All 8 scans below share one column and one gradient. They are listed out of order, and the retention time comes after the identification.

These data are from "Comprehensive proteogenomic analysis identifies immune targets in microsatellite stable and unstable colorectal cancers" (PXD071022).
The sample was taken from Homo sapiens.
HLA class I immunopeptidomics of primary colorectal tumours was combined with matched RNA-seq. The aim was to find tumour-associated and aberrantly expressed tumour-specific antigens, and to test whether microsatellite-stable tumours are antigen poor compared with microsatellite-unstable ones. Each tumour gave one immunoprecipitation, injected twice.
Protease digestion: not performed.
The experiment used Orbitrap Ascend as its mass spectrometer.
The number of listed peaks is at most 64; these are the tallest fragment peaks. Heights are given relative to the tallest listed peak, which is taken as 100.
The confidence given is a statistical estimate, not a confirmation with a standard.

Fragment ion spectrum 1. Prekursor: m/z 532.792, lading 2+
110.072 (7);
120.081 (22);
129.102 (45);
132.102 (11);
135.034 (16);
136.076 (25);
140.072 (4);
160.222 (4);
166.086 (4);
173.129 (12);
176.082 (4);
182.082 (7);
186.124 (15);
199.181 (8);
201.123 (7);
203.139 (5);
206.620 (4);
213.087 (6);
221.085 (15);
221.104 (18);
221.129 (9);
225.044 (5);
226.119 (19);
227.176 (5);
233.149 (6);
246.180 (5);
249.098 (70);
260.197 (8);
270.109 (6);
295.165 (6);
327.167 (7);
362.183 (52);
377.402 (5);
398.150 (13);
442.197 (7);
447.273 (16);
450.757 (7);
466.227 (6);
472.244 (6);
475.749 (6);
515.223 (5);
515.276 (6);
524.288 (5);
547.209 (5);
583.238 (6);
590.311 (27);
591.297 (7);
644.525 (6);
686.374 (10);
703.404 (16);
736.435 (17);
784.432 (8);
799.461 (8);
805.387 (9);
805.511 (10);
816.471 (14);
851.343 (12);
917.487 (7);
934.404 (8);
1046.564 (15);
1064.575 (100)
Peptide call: [Gln->pyro-Glu]-QHLIDTNKI
How sure: 98%
Assigned peaks: y1 132.102 | y2 260.197 | y5 590.311 | y6 703.404 | b2 249.098 | b3 362.183 | b7 805.387 | y6-NH3 686.374 | y7-NH3 799.461 | a2 221.104 | p 1064.575 | immonium H 110.072
Elution time: 64.0 minutes

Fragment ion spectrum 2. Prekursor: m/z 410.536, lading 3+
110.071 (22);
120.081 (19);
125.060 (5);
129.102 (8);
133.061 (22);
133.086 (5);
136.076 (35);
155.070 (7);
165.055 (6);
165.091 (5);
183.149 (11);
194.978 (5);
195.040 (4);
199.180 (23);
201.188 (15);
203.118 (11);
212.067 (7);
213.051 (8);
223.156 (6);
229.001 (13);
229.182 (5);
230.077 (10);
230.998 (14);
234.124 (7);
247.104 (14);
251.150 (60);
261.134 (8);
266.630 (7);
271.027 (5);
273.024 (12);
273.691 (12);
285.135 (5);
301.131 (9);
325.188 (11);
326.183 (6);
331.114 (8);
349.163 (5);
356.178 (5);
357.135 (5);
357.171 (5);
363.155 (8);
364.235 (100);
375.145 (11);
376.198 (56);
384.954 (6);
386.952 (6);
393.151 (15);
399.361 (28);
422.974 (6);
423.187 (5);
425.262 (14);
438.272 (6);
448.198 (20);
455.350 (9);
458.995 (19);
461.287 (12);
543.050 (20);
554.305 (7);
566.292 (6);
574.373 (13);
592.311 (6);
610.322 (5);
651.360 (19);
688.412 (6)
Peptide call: YHFMPEHRL
How sure: 99%
Assigned peaks: y3 425.262 | y4 554.305 | y5 651.360 | y5 2+ 326.183 | y8 3+ 356.178 | b2 301.131 | b3 448.198 | immonium H 110.071 | immonium F 120.081 | immonium Y 136.076
Elution time: 53.1 minutes

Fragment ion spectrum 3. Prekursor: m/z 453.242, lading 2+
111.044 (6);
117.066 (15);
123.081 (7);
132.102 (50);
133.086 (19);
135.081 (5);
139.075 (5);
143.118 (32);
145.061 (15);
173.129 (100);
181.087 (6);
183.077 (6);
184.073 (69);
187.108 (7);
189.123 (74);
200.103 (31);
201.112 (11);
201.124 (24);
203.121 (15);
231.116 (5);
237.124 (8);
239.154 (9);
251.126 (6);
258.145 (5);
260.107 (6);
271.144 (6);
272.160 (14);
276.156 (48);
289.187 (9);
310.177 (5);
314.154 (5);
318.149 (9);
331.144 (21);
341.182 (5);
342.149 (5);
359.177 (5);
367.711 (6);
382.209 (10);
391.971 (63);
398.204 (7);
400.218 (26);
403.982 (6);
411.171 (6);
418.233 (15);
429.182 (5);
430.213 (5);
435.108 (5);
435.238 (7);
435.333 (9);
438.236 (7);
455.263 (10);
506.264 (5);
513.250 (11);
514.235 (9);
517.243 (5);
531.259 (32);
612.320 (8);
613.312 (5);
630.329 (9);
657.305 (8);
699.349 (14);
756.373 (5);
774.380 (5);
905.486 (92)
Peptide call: SLAQMVSGL
How sure: 99%
Assigned peaks: y1 132.102 | y2 189.123 | y3 276.156 | y5 506.264 | b2 201.124 | b3 272.160 | b4 400.218 | b5 531.259 | b6 630.329 | b8 774.380 | y3-H2O 258.145 | b4-H2O 382.209 | b5-H2O 513.250 | b5-NH3 514.235 | b6-H2O 612.320 | b7-H2O 699.349 | b8-H2O 756.373 | a2 173.129 | int(SG-CO) 117.066 | int(SG) 145.061 | int(VS) 187.108 | int(AQ) 200.103 | int(MV-CO) 203.121 | int(MV) 231.116 | int(QM) 260.107 | int(MVS) 318.149 | int(AQM) 331.144 | int(QMV) 359.177 | int(AQMV) 430.213
Elution time: 104.2 minutes

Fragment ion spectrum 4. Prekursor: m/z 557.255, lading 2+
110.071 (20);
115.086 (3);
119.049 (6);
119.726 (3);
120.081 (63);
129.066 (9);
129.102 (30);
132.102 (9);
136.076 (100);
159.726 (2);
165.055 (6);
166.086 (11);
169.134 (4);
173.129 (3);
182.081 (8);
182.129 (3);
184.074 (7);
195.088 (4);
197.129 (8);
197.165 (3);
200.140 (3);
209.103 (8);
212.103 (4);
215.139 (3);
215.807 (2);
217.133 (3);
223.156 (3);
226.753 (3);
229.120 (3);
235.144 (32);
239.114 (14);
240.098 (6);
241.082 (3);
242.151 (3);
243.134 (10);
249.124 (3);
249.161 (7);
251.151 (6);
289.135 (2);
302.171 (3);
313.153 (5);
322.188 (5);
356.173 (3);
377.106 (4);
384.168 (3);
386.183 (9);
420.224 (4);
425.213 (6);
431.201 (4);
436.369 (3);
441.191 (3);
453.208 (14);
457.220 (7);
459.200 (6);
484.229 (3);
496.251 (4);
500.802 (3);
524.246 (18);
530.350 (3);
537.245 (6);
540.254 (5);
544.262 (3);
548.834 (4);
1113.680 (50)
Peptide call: THFASQEFF
How sure: 99%
Assigned peaks: y1 166.086 | y2 313.153 | b2 239.114 | b3 386.183 | b4 457.220 | int(HFA) 356.173 | immonium H 110.071 | immonium F 120.081
Elution time: 80.5 minutes

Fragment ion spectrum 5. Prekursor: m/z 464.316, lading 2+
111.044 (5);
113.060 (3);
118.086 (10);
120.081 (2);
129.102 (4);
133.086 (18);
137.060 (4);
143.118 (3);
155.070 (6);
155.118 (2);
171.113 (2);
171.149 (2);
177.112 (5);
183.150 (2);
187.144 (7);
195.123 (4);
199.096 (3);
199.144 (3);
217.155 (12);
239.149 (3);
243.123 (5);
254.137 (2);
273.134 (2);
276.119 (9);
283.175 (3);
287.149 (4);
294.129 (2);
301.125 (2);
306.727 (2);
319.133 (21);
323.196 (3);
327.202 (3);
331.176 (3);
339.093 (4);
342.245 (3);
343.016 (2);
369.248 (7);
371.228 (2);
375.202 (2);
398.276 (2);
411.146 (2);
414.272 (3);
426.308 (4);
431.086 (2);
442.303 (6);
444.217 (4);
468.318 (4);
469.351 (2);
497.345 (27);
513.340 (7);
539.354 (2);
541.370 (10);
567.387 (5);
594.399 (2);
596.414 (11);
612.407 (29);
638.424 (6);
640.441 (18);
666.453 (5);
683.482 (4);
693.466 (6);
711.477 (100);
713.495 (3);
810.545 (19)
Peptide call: TLKVVVAVV
How sure: 99%
Assigned peaks: y1 118.086 | y2 217.155 | y7 713.495 | b4 442.303 | b5 541.370 | b6 640.441 | b7 711.477 | b8 810.545 | y2-H2O 199.144 | y4-H2O 369.248 | b7-H2O 693.466 | a2 187.144 | a7 683.482 | int(VA-CO) 143.118 | int(VA) 171.113 | int(KVVV) 426.308
Elution time: 78.4 minutes

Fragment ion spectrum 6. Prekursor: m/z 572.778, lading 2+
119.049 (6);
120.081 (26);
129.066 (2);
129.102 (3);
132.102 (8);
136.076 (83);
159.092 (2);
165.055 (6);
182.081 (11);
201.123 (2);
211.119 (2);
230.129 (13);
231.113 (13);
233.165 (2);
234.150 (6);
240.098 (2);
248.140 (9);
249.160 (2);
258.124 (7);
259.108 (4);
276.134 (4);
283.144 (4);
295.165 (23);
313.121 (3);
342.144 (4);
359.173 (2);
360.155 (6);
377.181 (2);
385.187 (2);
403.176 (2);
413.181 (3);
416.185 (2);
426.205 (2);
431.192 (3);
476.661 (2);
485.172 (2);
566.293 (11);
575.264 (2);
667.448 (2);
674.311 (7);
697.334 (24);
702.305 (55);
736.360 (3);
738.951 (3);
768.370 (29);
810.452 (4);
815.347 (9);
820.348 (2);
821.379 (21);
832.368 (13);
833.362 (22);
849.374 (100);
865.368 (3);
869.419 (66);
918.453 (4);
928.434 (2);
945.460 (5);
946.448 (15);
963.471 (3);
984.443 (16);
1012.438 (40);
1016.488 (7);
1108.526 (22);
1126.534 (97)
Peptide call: QFTAMRDLY
How sure: 99%
Assigned peaks: y1 182.081 | y2 295.165 | y4 566.293 | y5 697.334 | y6 768.370 | y7 869.419 | y8 1016.488 | b2 276.134 | b3 377.181 | b8 963.471 | y7-H2O 2+ 426.205 | b2-H2O 258.124 | b2-NH3 259.108 | b3-H2O 359.173 | b3-NH3 360.155 | b4-NH3 431.192 | b7-NH3 833.362 | b8-H2O 945.460 | b8-NH3 946.448 | a2 248.140 | int(MRD) 403.176 | immonium F 120.081 | immonium Y 136.076
Elution time: 78.3 minutes

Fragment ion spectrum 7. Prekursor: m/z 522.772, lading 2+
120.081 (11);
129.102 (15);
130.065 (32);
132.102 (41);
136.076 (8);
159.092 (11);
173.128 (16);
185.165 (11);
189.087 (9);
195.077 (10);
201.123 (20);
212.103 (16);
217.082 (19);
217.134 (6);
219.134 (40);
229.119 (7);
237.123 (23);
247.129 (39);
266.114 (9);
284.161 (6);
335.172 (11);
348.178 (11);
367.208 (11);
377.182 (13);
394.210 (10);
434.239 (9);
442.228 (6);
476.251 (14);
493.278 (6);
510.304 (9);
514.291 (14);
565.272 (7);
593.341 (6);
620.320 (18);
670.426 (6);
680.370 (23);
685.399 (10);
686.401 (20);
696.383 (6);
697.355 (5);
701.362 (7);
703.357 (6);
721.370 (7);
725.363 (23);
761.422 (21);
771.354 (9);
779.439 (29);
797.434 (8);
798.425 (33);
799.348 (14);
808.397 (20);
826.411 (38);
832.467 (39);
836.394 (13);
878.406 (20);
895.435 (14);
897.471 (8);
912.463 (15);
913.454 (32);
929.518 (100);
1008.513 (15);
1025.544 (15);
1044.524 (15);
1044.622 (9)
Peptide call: KPESPWTSL
How sure: 99%
Assigned peaks: y1 132.102 | y2 219.134 | b4 442.228 | b6 725.363 | b7 826.411 | y2-H2O 201.123 | b7-H2O 808.397 | b8-H2O 895.435 | immonium W 159.092
Apparently also in the isolation window: NPAKVWTDL (2+), giving b2 212.103 | y2 247.129 | y3 348.178 | b5 510.304 | b6 696.383 | y6 761.422 | b7 797.434 | b8 912.463
Elution time: 76.9 minutes

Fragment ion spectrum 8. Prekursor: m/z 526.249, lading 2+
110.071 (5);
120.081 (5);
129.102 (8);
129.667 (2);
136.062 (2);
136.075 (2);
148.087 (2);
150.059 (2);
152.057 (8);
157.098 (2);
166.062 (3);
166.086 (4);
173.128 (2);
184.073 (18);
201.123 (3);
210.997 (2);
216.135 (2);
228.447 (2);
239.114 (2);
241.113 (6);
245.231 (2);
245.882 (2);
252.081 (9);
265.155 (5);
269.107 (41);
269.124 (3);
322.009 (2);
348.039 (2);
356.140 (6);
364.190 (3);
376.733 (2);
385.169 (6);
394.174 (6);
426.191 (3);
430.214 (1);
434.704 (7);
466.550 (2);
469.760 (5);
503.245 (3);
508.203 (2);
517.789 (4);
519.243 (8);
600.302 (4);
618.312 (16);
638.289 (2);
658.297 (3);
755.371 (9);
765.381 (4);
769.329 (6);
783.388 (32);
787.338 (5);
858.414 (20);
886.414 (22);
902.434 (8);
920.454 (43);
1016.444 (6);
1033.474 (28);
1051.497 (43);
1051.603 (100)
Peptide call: MHSSSKEVF
How sure: 99%
Assigned peaks: y1 166.086 | y2 265.155 | y7 783.388 | y8 920.454 | b2 269.107 | b3 356.140 | b6 658.297 | b7 787.338 | b7 2+ 394.174 | b8 886.414 | y7-H2O 765.381 | y8-H2O 902.434 | b7-H2O 769.329 | b7-H2O 2+ 385.169 | b8-H2O 2+ 434.704 | a2 241.113 | a8 858.414 | immonium H 110.071 | immonium F 120.081
Elution time: 29.7 minutes